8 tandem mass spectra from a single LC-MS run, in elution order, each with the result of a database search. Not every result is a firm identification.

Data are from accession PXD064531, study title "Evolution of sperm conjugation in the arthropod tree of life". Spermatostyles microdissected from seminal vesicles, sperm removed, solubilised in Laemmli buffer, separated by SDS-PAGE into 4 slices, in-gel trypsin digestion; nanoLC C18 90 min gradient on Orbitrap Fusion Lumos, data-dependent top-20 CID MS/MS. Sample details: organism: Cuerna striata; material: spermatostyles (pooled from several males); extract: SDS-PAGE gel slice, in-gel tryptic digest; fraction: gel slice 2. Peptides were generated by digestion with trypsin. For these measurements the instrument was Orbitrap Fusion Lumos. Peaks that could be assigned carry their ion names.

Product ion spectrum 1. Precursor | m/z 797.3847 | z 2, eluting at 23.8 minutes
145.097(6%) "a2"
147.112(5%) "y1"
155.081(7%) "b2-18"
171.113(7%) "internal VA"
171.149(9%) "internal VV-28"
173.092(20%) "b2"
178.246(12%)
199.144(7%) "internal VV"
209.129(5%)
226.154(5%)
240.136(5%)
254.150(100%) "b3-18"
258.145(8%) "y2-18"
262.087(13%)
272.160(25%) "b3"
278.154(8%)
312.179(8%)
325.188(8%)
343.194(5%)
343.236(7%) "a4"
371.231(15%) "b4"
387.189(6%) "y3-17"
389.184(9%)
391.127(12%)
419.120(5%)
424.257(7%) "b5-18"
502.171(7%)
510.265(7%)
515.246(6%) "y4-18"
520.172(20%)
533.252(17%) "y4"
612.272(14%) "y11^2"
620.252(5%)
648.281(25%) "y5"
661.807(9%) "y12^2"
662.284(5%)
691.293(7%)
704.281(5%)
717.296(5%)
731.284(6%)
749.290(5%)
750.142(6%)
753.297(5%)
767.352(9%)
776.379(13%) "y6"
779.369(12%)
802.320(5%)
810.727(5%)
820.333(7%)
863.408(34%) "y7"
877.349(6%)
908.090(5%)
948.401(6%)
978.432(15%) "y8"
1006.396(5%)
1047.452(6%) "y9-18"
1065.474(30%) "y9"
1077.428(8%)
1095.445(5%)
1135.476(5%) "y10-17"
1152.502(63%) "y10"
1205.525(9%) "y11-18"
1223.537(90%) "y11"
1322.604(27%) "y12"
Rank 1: ATVVASSDSKDEQEK (99%)
Measured neutral mass: 1592.755 Da

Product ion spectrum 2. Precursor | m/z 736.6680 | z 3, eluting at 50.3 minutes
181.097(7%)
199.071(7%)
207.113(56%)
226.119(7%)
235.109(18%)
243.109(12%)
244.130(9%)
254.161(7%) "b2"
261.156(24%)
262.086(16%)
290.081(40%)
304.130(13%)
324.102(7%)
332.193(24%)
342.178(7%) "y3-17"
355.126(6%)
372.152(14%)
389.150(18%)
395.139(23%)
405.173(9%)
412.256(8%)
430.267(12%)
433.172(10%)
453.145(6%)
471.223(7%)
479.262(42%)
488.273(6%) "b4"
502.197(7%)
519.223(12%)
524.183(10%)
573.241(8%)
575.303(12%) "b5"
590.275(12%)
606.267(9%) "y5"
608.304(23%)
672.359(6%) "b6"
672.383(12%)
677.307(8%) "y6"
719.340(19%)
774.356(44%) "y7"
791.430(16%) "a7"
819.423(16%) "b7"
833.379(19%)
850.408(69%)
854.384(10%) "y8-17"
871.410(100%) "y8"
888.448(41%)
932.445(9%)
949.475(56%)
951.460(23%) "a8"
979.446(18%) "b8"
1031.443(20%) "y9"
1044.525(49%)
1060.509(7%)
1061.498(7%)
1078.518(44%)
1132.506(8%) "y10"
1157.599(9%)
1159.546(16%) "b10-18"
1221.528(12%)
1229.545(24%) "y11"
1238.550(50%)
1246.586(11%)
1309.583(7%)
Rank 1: PRPHSPFC(+57.02)PTC(+57.02)PPASC(+57.02)PSR (99%)
Measured neutral mass: 2206.982 Da

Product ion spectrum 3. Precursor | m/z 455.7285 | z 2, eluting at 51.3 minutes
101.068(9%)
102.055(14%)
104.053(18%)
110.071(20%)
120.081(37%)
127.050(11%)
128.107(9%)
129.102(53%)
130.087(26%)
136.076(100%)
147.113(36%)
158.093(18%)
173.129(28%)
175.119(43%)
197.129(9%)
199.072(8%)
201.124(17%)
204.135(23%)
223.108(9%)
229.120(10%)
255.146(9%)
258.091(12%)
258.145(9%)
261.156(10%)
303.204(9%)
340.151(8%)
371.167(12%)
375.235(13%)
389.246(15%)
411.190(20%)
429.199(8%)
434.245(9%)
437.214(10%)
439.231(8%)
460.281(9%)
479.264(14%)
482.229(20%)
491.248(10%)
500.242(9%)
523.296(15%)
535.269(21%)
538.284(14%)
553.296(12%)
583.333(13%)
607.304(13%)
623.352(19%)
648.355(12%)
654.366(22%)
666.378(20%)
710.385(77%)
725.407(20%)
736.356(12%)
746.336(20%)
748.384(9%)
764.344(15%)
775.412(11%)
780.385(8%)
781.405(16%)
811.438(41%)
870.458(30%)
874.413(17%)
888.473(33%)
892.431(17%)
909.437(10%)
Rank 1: no peptide assigned
Measured neutral mass: 909.442 Da

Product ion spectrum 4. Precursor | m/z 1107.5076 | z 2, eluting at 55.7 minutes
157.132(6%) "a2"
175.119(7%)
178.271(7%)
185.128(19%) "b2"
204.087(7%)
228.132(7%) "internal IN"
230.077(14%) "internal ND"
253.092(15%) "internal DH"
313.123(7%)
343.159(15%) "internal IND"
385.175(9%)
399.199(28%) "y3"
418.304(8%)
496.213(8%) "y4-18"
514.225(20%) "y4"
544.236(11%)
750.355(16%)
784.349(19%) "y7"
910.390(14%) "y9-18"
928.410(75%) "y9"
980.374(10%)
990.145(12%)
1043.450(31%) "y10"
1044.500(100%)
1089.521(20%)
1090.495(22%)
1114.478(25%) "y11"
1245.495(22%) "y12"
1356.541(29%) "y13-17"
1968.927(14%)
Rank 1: IAINDSQVQMAN(+0.98)GSGNVDHDK (90%)
Measured neutral mass: 2213.001 Da

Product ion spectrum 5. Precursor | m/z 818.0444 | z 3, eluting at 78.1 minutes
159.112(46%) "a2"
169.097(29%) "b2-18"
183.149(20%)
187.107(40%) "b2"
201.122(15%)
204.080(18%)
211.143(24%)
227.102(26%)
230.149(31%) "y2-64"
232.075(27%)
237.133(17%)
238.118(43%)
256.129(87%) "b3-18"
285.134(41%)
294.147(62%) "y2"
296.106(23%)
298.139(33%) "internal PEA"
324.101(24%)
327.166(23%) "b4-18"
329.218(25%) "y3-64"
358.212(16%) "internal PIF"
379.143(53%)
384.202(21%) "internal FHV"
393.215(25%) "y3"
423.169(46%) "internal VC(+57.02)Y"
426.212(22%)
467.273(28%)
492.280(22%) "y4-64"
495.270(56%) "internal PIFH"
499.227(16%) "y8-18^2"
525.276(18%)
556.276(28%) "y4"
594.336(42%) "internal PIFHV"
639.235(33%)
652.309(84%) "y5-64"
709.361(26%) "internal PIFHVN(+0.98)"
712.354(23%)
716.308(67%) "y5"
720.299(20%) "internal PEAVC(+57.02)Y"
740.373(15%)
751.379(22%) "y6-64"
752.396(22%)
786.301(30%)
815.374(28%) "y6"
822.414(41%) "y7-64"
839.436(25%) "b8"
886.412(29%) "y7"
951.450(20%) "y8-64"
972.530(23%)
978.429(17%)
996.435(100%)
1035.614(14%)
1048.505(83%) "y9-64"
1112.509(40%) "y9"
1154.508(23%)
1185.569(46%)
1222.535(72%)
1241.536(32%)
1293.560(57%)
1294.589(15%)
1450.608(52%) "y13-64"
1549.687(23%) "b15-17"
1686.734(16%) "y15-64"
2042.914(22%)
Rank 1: VSSAPIFHVN(+0.98)GDDPEAVC(+57.02)YVM(+15.99)K (85%)
Measured neutral mass: 2451.111 Da

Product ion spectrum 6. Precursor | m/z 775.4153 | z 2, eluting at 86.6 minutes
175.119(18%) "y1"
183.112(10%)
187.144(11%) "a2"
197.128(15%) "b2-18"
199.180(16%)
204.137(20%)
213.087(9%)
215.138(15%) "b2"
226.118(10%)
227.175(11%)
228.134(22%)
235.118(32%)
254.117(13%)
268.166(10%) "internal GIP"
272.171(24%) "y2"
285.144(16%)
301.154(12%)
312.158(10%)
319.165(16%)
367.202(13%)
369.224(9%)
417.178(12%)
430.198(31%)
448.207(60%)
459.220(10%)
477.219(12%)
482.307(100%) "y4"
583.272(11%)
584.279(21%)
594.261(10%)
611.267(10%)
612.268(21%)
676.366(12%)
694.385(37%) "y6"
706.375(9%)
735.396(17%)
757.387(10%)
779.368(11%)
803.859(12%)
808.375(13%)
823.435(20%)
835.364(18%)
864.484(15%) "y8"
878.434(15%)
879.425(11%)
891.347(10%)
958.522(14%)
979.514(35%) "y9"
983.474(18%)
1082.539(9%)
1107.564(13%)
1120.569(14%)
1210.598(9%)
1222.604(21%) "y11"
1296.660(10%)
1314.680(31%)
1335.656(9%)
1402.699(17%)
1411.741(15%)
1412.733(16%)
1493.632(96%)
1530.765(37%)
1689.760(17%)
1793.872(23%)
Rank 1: LTLDQN(+0.98)GIPDPIPR (99%)
Measured neutral mass: 1548.816 Da

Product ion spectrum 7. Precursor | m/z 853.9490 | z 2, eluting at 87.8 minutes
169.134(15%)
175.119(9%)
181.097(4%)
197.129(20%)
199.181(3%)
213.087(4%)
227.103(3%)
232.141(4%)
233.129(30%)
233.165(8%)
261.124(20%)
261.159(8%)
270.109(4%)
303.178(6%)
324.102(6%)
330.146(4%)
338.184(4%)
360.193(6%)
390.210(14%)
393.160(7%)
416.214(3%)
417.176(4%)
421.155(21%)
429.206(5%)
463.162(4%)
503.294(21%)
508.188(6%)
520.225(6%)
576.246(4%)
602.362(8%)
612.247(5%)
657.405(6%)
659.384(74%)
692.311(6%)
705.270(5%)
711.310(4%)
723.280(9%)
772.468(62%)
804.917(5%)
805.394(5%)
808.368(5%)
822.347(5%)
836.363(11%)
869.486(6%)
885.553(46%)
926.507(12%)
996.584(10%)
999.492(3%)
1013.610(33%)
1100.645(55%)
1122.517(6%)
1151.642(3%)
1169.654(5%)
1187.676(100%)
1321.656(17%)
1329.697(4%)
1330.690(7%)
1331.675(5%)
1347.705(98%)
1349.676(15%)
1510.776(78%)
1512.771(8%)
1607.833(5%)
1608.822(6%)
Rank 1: unidentified
Measured neutral mass: 1705.883 Da

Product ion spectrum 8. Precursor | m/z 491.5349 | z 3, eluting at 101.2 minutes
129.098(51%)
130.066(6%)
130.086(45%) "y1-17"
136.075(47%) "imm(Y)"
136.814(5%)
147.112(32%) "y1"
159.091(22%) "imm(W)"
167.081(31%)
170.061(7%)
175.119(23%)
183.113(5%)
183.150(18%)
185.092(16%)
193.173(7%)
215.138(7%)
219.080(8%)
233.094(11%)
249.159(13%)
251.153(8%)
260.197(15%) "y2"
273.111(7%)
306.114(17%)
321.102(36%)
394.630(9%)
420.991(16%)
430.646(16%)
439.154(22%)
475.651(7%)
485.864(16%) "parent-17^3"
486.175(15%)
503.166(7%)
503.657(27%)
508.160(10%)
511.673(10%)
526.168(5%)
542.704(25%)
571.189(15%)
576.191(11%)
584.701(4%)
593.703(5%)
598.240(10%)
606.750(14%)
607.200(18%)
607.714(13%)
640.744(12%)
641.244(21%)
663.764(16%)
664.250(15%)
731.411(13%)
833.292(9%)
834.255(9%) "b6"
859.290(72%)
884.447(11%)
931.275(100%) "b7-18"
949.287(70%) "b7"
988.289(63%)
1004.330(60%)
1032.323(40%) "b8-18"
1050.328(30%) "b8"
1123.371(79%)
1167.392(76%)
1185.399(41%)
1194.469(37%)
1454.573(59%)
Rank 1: EMAWFMDTYIK, carrying a calcium ion in place of two protons (+37.947 Da) at an undetermined site (90%)
Measured neutral mass: 1471.583 Da